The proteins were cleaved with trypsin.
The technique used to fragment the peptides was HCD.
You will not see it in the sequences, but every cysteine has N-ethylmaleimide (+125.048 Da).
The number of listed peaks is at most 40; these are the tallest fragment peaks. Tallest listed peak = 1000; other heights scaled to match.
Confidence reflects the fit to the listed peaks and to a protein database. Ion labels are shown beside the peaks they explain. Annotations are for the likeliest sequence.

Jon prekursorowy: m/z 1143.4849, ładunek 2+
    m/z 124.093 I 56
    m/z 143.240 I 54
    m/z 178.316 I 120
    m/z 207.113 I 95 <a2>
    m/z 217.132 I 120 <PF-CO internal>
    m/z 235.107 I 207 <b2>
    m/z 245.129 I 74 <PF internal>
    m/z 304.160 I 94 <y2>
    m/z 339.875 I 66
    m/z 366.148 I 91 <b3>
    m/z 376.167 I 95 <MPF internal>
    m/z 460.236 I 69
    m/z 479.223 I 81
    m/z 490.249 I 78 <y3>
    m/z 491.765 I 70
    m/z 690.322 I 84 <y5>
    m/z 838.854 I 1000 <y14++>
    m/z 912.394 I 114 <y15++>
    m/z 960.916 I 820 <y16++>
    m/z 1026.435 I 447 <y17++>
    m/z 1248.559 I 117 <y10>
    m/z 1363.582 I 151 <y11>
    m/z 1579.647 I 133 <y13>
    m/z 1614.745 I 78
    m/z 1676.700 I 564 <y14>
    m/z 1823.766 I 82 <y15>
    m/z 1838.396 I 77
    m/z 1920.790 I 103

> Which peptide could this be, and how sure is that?
YAMPFPSEDEQDSVEAWER
Conf.: almost certain, 99%

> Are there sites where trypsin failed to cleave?
No.

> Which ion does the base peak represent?
m/z 838.854, ion y14++, the last 14 residues (PSEDEQDSVEAWER), charge 2+.